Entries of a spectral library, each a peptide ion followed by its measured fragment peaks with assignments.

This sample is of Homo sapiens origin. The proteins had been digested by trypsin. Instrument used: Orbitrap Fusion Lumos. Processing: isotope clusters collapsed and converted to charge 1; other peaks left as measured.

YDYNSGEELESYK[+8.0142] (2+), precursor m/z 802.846
#1 112.85/6
#2 132.32/6
#3 133.54/7
#4 134.11/7
#5 136.08/76 (immonium Y)
#6 137.97/6
#7 146.30/6
#8 165.87/7
#9 178.25/25
#10 182.06/8
#11 196.50/8
#12 206.05/8
#13 214.85/8
#14 219.17/9
#15 233.09/19
#16 237.31/8
#17 239.16/9
#18 251.10/21 (a2)
#19 252.20/11
#20 279.10/36 (b2)
#21 284.20/9
#22 361.54/9
#23 368.18/10
#24 405.22/11 (y3)
#25 419.02/10
#26 446.73/13
#27 486.41/11
#28 516.05/10
#29 541.63/11
#30 647.35/16 (y5)
#31 657.02/12
#32 681.37/11
#33 771.81/9
#34 773.27/10
#35 776.40/12 (y6)
#36 780.84/9
#37 905.43/19 (y7)
#38 948.56/10
#39 962.46/60 (y8)
#40 964.95/18
#41 1038.49/39
#42 1045.11/14
#43 1049.49/100 (y9)
#44 1098.63/11
#45 1163.53/69 (y10)
#46 1326.58/25 (y11)
#47 1363.00/10
#48 1441.61/18 (y12)
Reliability: near certain

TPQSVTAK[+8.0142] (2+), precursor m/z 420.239
#1 110.07/5
#2 113.07/3
#3 129.10/13
#4 136.08/8
#5 137.10/4
#6 137.12/12 (y1-H2O)
#7 147.11/6
#8 148.01/3
#9 148.01/3
#10 148.02/6
#11 148.03/7
#12 148.04/7
#13 148.05/6
#14 148.05/4
#15 148.06/4
#16 148.08/3
#17 149.02/6
#18 155.13/8 (y1)
#19 171.11/9 (a2)
#20 173.06/3
#21 175.12/5
#22 185.13/4
#23 185.16/7
#24 193.10/17
#25 199.11/6 (b2)
#26 214.12/3
#27 226.12/4 (int. PQ)
#28 226.16/4 (y2)
#29 242.11/3
#30 248.13/6
#31 258.14/4
#32 259.15/6
#33 287.14/8
#34 291.97/3
#35 312.18/4 (y6-H2O++)
#36 327.21/6 (y3)
#37 331.21/4
#38 347.97/3
#39 349.97/6
#40 359.19/7
#41 360.71/3 (y7-H2O++)
#42 361.20/8 (y7-NH3++)
#43 401.98/8
#44 411.24/7 (parent-H2O++)
#45 411.33/3
#46 411.73/4 (parent-NH3++)
#47 437.89/3
#48 494.27/14
#49 495.26/3 (b5-H2O)
#50 513.31/19 (y5)
#51 551.27/3
#52 577.31/4
#53 618.35/5
#54 620.28/3
#55 623.36/3 (y6-H2O)
#56 624.34/9 (y6-NH3)
#57 627.32/5
#58 641.37/24 (y6)
#59 644.31/4
#60 662.33/63
#61 738.42/100 (y7)
#62 767.36/7
#63 793.41/6
#64 839.66/4
Reliability: near certain